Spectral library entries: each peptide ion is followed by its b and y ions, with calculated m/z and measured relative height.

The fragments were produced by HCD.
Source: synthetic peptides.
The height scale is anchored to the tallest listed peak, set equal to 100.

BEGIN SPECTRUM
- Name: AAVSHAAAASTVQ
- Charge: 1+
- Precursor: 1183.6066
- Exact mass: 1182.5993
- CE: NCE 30
147.076   2 (y1)
329.182   3 (b4)
434.225   2 (y4)
466.241   40 (b5)
537.278   98 (b6)
608.315   94 (b7)
647.336   3 (y7)
679.352   100 (b8)
750.389   78 (b9)
837.421   27 (b10)
855.432   12 (y9)
938.469   11 (b11)
942.464   8 (y10)
1037.537   17 (b12)
1041.532   2 (y11)
END SPECTRUM

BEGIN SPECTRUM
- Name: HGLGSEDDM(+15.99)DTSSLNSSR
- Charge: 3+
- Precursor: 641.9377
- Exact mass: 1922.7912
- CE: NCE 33
175.119   28 (y1)
195.088   11 (b2)
262.151   11 (y2)
308.172   12 (b3)
349.183   12 (y3)
365.193   14 (b4)
452.225   13 (b5)
463.226   46 (y4)
576.310   35 (y5)
581.268   26 (b6)
663.342   67 (y6)
696.295   22 (b7)
750.374   100 (y7)
811.322   42 (b8)
851.422   28 (y8)
966.449   27 (y9)
1073.384   15 (b10)
END SPECTRUM

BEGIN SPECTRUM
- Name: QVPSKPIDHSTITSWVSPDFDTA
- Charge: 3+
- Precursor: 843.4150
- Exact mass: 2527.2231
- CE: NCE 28
191.103   94 (y2)
228.134   89 (b2)
306.130   9 (y3)
325.187   7 (b3)
595.812   9 (b11 2+)
652.354   17 (b12 2+)
665.278   100 (y6)
702.878   11 (b13 2+)
746.394   26 (b14 2+)
752.310   57 (y7)
839.433   21 (b15 2+)
888.968   26 (b16 2+)
932.484   20 (b17 2+)
1038.523   6 (b19 2+)
1124.490   4 (y10)
1151.055   5 (y21 2+)
1169.571   7 (b21 2+)
1303.700   6 (b12)
END SPECTRUM

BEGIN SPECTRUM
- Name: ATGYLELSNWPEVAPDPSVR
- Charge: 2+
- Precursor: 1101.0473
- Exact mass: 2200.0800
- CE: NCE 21
173.092   1 (b2)
175.119   8 (y1)
230.114   1 (b3)
274.187   2 (y2)
361.219   1 (y3)
393.177   4 (b4)
458.272   53 (y4)
506.261   8 (b5)
573.299   2 (y5)
635.304   13 (b6)
670.352   80 (y6)
727.357   1 (y13 2+)
741.389   83 (y7)
748.388   20 (b7)
783.899   1 (y14 2+)
835.420   7 (b8)
840.457   7 (y8)
848.420   1 (y15 2+)
904.963   3 (y16 2+)
949.463   9 (b9)
969.500   4 (y9)
986.494   1 (y17 2+)
1015.005   3 (y18 2+)
1065.529   1 (y19 2+)
1066.553   100 (y10)
1135.542   46 (b10)
1232.595   1 (b11)
1252.632   20 (y11)
1361.637   2 (b12)
1366.675   12 (y12)
1453.707   19 (y13)
1460.706   17 (b13)
1531.743   15 (b14)
1566.791   8 (y14)
1628.796   1 (b15)
1695.834   5 (y15)
1743.822   5 (b16)
1808.918   1 (y16)
END SPECTRUM

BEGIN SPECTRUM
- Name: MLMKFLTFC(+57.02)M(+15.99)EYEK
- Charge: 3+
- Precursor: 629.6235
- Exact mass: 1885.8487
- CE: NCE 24
147.113   8 (y1)
245.132   26 (b2)
276.155   2 (y2)
376.172   2 (b3)
433.237   6 (b7 2+)
438.167   12 (y6 2+)
439.219   2 (y3)
504.267   2 (b4)
511.702   17 (y7 2+)
562.225   6 (y8 2+)
568.261   5 (y4)
692.302   2 (y10 2+)
715.297   15 (y5)
724.826   1 (b11 2+)
756.349   12 (y11 2+)
764.420   9 (b6)
821.869   100 (y12 2+)
865.467   16 (b7)
875.327   35 (y6)
878.411   48 (y13 2+)
1012.536   5 (b8)
1022.396   20 (y7)
1123.443   10 (y8)
1236.527   2 (y9)
1383.596   2 (y10)
END SPECTRUM

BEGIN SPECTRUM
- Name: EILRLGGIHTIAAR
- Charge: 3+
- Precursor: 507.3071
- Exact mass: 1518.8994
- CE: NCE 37
175.119   53 (y1)
243.134   9 (b2)
246.156   4 (y2)
317.193   28 (y3)
334.696   19 (y6 2+)
430.277   51 (y4)
448.259   6 (y9 2+)
495.298   28 (b9 2+)
504.801   4 (y10 2+)
512.319   9 (b4)
531.325   100 (y5)
545.822   7 (b10 2+)
639.394   15 (y12 2+)
668.384   17 (y6)
695.936   3 (y13 2+)
739.446   47 (b7)
852.530   55 (b8)
895.511   4 (y9)
1008.595   3 (y10)
END SPECTRUM

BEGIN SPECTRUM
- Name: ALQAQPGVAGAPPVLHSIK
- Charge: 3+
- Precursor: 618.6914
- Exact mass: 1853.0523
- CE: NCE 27
147.113   10 (y1)
185.128   9 (b2)
260.197   3 (y2)
313.187   30 (b3)
347.229   2 (y3)
384.224   8 (b4)
397.250   3 (y7 2+)
445.777   60 (y8 2+)
484.288   8 (y4)
512.283   14 (b5)
545.324   7 (y11 2+)
666.357   4 (b7)
671.896   100 (y14 2+)
765.425   9 (b8)
771.444   25 (y16 2+)
793.493   13 (y7)
836.462   4 (b9)
890.546   63 (y8)
893.484   7 (b10)
961.583   6 (y9)
964.521   7 (b11)
1018.604   16 (y10)
1089.641   18 (y11)
1342.784   3 (y14)
END SPECTRUM

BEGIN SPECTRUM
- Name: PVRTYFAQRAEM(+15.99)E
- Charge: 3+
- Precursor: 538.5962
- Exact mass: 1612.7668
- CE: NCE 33
148.060   21 (y1)
177.118   1 (b3 2+)
197.128   2 (b2)
227.642   2 (b4 2+)
295.096   8 (y2)
309.174   10 (b5 2+)
353.230   3 (b3)
382.708   10 (b6 2+)
418.227   5 (b7 2+)
425.690   1 (y7 2+)
454.277   4 (b4)
482.256   2 (b8 2+)
495.176   1 (y4)
560.307   16 (b9 2+)
595.825   8 (b10 2+)
617.341   29 (b5)
651.277   5 (y5)
660.346   100 (b11 2+)
709.330   4 (y11 2+)
733.864   26 (b12 2+)
758.864   7 (y12 2+)
764.409   14 (b6)
779.335   10 (y6)
835.446   5 (b7)
850.372   12 (y7)
963.505   2 (b8)
997.441   2 (y8)
END SPECTRUM